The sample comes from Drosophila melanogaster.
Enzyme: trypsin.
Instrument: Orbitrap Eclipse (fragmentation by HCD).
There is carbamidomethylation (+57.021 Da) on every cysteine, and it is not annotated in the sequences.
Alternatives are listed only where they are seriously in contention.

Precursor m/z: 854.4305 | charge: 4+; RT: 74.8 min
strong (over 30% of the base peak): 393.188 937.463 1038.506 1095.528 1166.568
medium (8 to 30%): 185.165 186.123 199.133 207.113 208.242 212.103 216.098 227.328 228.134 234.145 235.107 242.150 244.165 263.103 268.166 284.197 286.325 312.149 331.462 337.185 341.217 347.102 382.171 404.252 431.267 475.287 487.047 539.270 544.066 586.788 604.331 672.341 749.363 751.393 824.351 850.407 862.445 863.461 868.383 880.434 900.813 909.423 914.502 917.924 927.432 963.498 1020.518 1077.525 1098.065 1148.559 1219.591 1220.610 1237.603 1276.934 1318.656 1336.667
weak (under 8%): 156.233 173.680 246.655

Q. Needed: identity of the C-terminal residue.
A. Lysine, symbol K.

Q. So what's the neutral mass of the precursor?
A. 3413.693 Da, where the mass equals 4 times (m/z − 1.00728).

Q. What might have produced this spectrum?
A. DFIKNMITGTSQADCAVLIVAAGTGEFEAGISK (confident, 99%)

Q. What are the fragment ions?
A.
y2	234.145
y4	404.252
y5	475.287
y6	604.331
y7	751.393
y8	880.434
y9	937.463
y10	1038.506
y11	1095.528
y12	1166.568
y13	1237.603
b2	263.103
b6	749.363
b7	862.445
b8	963.498
b9	1020.518
b12	1336.667
y11-H2O	1077.525
y11-H2O²⁺	539.270
y12-H2O	1148.559
y13-H2O	1219.591
b12-H2O	1318.656
b16-H2O²⁺	868.383
b17-H2O²⁺	917.924
a2	235.107
internal-SQ	216.098
internal-VAA	242.150
internal-AVL	284.197
internal-ADC	347.102

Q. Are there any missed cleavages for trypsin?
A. The number of missed sites is 1: after K4.

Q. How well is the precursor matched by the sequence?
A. Theoretical m/z 854.4284; mass error +2.4 ppm.

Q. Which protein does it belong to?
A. Elongation factor 1-alpha 1 (eEF1alpha1, P08736), residues 97 to 129; number of other genes with the same peptide: 1.